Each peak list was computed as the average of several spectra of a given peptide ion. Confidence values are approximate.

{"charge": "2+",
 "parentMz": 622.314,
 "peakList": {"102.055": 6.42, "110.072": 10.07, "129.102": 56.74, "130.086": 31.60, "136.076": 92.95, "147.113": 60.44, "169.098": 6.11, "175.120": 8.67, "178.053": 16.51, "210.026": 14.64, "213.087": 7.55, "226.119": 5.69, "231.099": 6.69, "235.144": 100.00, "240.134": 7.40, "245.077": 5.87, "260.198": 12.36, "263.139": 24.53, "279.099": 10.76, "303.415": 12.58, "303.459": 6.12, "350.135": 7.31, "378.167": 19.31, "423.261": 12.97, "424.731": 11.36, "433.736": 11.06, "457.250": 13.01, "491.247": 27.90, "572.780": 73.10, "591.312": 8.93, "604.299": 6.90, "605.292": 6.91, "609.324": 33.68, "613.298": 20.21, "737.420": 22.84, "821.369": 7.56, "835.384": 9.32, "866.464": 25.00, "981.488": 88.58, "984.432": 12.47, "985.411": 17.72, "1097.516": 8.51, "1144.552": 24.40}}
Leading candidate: VYDEKGEYLK
Assignment confidence: 0.99
Monoisotopic mass: 1242.6132 Da
Order not shown by the fragments: G6-E7
Explained peaks:
147.113  y1
260.198  y2
423.261  y3
609.324  y5
737.420  y6
866.464  y7
433.736  y7++
981.488  y8
491.247  y8++
1144.552  y9
572.780  y9++
263.139  b2
378.167  b3
821.369  b7
984.432  b8
1097.516  b9
129.102  y1-H2O
130.086  y1-NH3
591.312  y5-H2O
424.731  y7-H2O++
235.144  a2
245.077  int DE
279.099  int YD
350.135  int GEY
102.055  Imm-E
136.076  Imm-Y

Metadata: The sample originates from Escherichia coli. The spectra were recorded with HCD fragmentation.